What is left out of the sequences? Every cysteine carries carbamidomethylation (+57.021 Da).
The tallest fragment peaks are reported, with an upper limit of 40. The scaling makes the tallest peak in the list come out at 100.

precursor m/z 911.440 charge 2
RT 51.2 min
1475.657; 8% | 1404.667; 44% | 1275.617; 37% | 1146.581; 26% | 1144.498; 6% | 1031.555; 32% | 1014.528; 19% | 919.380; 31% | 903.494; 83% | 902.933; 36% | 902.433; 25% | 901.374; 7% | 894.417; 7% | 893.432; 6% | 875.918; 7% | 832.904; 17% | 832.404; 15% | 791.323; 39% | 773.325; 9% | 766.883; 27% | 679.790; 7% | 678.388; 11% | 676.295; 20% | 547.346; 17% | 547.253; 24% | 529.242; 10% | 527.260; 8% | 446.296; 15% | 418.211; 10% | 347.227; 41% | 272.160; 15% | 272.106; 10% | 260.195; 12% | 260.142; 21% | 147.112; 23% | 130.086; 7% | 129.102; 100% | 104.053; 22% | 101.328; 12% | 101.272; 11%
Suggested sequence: ASMKEEDQPQMTVSLK
Estimated probability: 99%
Mods: none; Chemical formula: C75H128N20O28S2; Share of listed intensity explained: 92%; Cleavages seen: 14 of 15; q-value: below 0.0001; From protein: Biopolymer transporter ExbD (DW712_06355, A0A139KNY0); Residues: 106-121; Protein's organism: Bacteroides intestinalis; Precursor neutral mass: 1820.865 Da
Labelled peaks: {"y1+": 147.112, "y2+": 260.195, "y3+": 347.227, "y4+": 446.296, "y5+": 547.346, "y6+": 678.388, "y8+": 903.494, "y9+": 1031.555, "y10+": 1146.581, "y11+": 1275.617, "y12+": 1404.667, "y13++": 766.883, "y14++": 832.404, "y15++": 875.918, "b4+": 418.211, "b5+": 547.253, "b6+": 676.295, "b7+": 791.323, "b8+": 919.380, "b10+": 1144.498, "b13+": 1475.657, "y1-H2O+": 129.102, "y1-NH3+": 130.086, "y9-NH3+": 1014.528, "b3-H2O+": 272.106, "b5-H2O+": 529.242, "b8-H2O+": 901.374, "b12-H2O++": 679.790, "precursor-H2O++": 902.433, "precursor-NH3++": 902.933, "internal MK": 260.142, "M immonium": 104.053, "y14++ isotope": 832.904}

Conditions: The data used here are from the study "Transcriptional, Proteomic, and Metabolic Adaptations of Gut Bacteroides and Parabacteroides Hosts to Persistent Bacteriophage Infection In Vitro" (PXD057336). Proteins were proteolysed with trypsin. For these measurements the instrument was Orbitrap Exploris 480 and fragmentation was done by HCD.